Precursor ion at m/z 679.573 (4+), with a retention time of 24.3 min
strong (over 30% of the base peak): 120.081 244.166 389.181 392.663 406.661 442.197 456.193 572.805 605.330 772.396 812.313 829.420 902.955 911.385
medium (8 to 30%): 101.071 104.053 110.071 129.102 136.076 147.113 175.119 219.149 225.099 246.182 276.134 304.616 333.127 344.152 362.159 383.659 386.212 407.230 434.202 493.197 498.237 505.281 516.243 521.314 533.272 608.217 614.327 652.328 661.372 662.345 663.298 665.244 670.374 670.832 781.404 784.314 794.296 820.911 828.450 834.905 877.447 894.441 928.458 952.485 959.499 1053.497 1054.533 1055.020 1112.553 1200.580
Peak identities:
ion	m/z
y1	147.11
y2	244.17
y3	407.23
y5	605.33
y8	877.45
y14^2	772.40
y15^2	829.42
y16^2	902.96
y17^2	952.49
y19^2	1054.53
b2	225.10
b3	362.16
b4	493.20
b5^2	304.62
b6	665.24
b6^2	333.13
b7	812.31
b7^2	406.66
b8	911.39
b8^2	456.19
y1-18	129.10
y15-17^2	820.91
y16-17^2	894.44
b7-18	794.30
a7	784.31
imm(Q)	101.07
imm(M)	104.05
imm(H)	110.07
imm(F)	120.08
imm(Y)	136.08
Best hit: HSHMN[Deamidated]GFVFNGQRPLDGSQPTYPK
Match confidence: confident
Bond coverage: 14 of 23 | Source protein: Sulfatase (Amuc_1074, B2UR15) | Residues: 93-116 | Taxon: Akkermansia muciniphila | Precursor neutral mass: 2714.263 Da | Order not fixed by the main ion series: H1-S2, G11-D16, G17-Q19, P20-T21

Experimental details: Organism(s): Akkermansia muciniphila ATCC BAA-835. Recorded for this sample: strain: MucT (ATCC BAA-835); material: cells; medium: basal medium; treatment: vehicle control; time: 12 h. The protease used was trypsin. These are HCD spectra acquired on Orbitrap Exploris 480.